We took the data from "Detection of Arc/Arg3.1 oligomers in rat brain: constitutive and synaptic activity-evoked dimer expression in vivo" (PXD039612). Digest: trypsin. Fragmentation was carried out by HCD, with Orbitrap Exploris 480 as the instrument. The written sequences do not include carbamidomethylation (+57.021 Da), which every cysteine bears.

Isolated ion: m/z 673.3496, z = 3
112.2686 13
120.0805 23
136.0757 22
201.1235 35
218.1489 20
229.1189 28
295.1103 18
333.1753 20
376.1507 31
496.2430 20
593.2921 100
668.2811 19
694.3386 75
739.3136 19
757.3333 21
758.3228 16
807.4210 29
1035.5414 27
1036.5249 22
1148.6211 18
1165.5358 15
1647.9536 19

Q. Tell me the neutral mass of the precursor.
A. Multiplying (m/z − 1.00728) by 3 gives a neutral mass of 2017.027 Da.

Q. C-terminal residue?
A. K, that is, lysine.

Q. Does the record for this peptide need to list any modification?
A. Yes, record oxidation on M5.

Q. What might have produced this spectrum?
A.
1) EVYFM(ox)AIIDILTPYDAK (confidence 90%)

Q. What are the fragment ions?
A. 120.0805 = imm F, 136.0757 = imm Y, 201.1235 = a2, 218.1489 = y2, 229.1189 = b2, 295.1103 = internal-FM(ox), 333.1753 = y3, 376.1507 = internal-PYD, 496.2430 = y4, 593.2921 = y5, 668.2811 = b5-H2O, 694.3386 = y6, 739.3136 = b6-H2O, 757.3333 = b6, 807.4210 = y7, 1035.5414 = y9, 1148.6211 = y10

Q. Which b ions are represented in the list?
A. b2 and b6.

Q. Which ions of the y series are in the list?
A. y2, y3, y4, y5, y6, y7, y9 and y10.